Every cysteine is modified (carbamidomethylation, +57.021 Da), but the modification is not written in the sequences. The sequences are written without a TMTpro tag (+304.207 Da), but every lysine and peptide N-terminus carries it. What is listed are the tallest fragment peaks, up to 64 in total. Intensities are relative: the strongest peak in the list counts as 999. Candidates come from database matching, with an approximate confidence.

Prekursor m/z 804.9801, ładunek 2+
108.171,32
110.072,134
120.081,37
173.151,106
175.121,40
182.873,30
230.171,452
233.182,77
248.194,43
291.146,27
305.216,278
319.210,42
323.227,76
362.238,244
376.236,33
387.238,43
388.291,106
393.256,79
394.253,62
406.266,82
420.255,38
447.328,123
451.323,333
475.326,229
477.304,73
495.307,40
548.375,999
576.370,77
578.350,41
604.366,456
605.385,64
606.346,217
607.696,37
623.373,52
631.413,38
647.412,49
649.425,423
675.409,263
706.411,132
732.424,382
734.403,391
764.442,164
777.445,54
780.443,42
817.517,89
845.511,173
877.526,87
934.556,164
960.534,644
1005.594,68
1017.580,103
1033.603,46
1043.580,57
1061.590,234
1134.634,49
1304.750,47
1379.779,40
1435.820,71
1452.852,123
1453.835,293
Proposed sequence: GLEAGLDTPK
Assignment confidence: firm, 99%
Runners-up: nothing close
Elemental formula: C59[13C]14H123N13[15N]4O22 | Monoisotopic mass: 1607.9380 Da | Precursor mass error: +4.8 ppm | Intensity explained: 62% | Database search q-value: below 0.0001 | Organism: Mus musculus | Measured neutral mass: 1607.946 Da
What each peak is: y2 (548.375), b7 (960.534), b3 (604.366), y3 (649.425), b5 (732.424), y1 (451.323), whole tag (305.216), b4 (675.409), b1 (362.238), b8 (1061.590), b2 (475.326), b6 (845.511), y6 (934.556), y4 (764.442), a2 (447.328), a6 (817.517), y5 (877.526), a3 (576.370), y7 (1005.594), b8-H2O (1043.580), a4 (647.412), y8 (1134.634), y3-H2O (631.413)

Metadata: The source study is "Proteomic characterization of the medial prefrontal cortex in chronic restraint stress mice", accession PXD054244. Sample origin: Mus musculus. Sample details: material: medial prefrontal cortex. Proteins were proteolysed with trypsin. MS used: Orbitrap Fusion Lumos.